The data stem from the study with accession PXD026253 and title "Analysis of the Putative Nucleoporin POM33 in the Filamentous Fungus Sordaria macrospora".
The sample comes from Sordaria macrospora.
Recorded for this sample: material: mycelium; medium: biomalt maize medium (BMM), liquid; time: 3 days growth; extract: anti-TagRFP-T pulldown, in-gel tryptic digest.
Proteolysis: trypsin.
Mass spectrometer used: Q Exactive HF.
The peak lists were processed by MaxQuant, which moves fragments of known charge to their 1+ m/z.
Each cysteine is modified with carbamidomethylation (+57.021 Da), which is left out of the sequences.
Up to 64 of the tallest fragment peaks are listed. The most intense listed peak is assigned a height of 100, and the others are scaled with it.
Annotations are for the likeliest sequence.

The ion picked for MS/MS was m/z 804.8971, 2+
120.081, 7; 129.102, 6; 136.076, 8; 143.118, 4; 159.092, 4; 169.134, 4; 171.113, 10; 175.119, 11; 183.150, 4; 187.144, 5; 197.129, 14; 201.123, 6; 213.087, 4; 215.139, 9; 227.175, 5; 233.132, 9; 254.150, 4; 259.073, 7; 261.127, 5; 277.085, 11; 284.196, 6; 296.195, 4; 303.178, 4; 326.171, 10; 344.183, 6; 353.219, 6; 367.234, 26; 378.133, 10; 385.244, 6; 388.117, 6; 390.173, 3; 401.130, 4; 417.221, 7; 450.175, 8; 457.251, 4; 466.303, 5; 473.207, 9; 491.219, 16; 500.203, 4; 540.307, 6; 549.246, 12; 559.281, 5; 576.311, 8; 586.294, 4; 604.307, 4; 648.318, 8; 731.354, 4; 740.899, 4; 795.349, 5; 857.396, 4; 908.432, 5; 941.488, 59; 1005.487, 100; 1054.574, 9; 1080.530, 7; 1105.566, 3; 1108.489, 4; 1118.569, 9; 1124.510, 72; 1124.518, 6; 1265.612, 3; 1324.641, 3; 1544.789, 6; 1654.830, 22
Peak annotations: 175.119 is y1 +R; 450.175 is y3 +CD; 549.246 is y4 +V; 648.318 is y5 +V; 795.349 is y6 +M[Oxidation]; 908.432 is y7 +L; 1005.487 is y8 +P; 1118.569 is y9 +L; 1265.612 is y10 +M[Oxidation]; 215.139 is b2 +LT; 344.183 is b3 +E; 491.219 is b4 +M[Oxidation]; 604.307 is b5 +L; 731.354 is y6-64; 941.488 is y8-64; 1054.574 is y9-64; 197.129 is b2-18; 326.171 is b3-18; 473.207 is b4-18; 540.307 is b5-64; 586.294 is b5-18; 187.144 is a2; 576.311 is a5; 378.133 is int(TEM[Oxidation]); 390.173 is int(EM[Oxidation]L); 457.251 is int(PLM[Oxidation]V)
Sequence: LTEM[Oxidation]LPLM[Oxidation]VVCDR
Estimated confidence: 0.99
Alternatives: none
Modifications: oxidation on M4 and oxidation on M8 | Chemical formula: C67H117N17O22S3 | Error: +4.7 ppm | Explained intensity: 52% | Bond coverage: 10 of 12 | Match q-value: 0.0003 | Protein: Clathrin heavy chain (SMACR_05963, A0A8S8ZQY1) | Organism: Sordaria macrospora | Stretches of unproven order: L1-T2, C11-D12